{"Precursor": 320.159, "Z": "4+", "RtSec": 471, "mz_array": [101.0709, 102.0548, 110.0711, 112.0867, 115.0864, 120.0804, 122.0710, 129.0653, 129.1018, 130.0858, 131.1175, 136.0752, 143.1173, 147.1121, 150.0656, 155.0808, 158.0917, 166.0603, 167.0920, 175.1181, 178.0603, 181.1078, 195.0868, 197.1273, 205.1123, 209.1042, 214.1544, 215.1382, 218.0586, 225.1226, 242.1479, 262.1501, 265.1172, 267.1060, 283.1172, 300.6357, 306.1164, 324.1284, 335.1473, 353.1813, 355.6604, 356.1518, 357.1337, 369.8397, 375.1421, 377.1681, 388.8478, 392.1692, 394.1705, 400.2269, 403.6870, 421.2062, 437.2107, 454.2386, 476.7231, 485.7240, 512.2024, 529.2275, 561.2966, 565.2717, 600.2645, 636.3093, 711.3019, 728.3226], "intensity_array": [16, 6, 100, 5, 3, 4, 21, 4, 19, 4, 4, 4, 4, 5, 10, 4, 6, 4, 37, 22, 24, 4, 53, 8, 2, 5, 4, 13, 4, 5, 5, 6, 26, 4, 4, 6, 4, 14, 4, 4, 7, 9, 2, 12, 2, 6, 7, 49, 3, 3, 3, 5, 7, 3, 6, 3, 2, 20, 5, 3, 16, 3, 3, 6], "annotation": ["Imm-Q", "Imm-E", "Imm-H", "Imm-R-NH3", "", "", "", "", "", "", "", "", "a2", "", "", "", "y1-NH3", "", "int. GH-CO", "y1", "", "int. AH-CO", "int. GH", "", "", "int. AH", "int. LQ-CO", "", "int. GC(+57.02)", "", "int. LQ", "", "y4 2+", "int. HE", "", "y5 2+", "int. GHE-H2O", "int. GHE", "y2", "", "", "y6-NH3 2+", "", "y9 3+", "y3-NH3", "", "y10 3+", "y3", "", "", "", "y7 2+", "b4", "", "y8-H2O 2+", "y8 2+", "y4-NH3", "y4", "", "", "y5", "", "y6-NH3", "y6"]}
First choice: LGHELQAHGC(+57.02)R - near certain, 99%
Molecular formula: C52H84N20O16S | Monoisotopic mass: 1276.6095 Da | Share of listed intensity explained: 71% | Bonds covered: 10 of 10 | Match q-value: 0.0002 | Residues the ladder does not order: none

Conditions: Protein digestion was performed with trypsin. Run on Q Exactive HF, fragmented with HCD.